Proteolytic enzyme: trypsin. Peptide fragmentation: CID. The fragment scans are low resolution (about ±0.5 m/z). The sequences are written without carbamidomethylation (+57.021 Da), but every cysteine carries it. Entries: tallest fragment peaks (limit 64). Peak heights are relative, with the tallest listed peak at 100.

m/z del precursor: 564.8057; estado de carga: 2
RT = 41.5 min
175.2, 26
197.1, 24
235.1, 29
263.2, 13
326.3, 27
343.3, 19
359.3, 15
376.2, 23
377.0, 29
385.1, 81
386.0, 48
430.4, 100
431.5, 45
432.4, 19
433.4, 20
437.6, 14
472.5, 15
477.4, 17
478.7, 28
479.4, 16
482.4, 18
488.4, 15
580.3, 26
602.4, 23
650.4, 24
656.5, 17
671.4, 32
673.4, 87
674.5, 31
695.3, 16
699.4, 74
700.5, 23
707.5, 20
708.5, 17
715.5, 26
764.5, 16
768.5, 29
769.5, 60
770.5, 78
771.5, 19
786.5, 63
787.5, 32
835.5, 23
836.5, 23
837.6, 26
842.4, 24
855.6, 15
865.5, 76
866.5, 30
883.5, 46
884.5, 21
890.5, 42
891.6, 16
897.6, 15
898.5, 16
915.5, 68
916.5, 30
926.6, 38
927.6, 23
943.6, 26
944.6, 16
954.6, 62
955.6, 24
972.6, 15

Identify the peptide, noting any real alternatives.
GREINEALAR
Match probability: 0.90
Other contenders: none in contention

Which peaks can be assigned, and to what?
175.2 [y1]; 359.3 [y3]; 430.4 [y4]; 673.4 [y6]; 786.5 [y7]; 915.5 [y8]; 343.3 [b3]; 699.4 [b6]; 770.5 [b7]; 883.5 [b8]; 954.6 [b9]; 768.5 [y7-H2O]; 897.6 [y8-H2O]; 898.5 [y8-NH3]; 197.1 [b2-NH3]; 326.3 [b3-NH3]; 674.5 [y6 M+1]; 700.5 [b6 M+1]; 771.5 [b7 M+1]; 787.5 [y7 M+1]; 884.5 [b8 M+1]; 916.5 [y8 M+1]; 955.6 [b9 M+1]

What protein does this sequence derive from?
Isopentenyl-diphosphate delta-isomerase (fni, Q6MMK2, Bdellovibrio bacteriovorus), residues 81 to 90.

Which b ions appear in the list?
b3, b6, b7, b8 and b9.

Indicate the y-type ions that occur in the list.
y1, y3, y4, y6, y7 and y8.